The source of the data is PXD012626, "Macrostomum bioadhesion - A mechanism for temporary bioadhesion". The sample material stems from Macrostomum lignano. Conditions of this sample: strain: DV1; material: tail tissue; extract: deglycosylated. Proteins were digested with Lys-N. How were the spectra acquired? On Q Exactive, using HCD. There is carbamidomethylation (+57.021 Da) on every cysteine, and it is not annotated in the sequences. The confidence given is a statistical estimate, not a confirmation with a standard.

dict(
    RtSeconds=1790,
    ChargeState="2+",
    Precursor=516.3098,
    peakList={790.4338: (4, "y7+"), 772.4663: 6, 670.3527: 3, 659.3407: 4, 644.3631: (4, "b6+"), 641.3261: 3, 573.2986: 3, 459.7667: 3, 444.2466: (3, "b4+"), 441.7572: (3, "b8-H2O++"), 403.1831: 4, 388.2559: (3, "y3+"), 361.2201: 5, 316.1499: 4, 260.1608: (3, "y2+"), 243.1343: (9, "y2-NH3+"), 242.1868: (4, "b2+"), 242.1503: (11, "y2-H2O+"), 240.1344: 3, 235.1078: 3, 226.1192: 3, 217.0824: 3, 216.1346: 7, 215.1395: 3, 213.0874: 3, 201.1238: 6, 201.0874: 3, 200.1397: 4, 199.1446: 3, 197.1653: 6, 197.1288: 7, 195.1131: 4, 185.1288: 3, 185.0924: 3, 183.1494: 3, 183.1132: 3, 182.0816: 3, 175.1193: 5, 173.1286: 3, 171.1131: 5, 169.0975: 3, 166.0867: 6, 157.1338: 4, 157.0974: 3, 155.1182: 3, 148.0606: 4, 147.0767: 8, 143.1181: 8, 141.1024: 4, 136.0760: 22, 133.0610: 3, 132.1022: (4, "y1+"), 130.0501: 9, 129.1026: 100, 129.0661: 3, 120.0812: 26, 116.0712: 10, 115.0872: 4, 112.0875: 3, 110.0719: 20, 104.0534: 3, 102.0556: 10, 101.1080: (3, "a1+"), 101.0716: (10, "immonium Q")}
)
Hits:
- KLSDLSKQI (fairly confident)
Calculated mass: 1030.6023 Da
Mass error: +2.7 ppm
Share of listed intensity explained: 14%
Observed mass: 1030.605 Da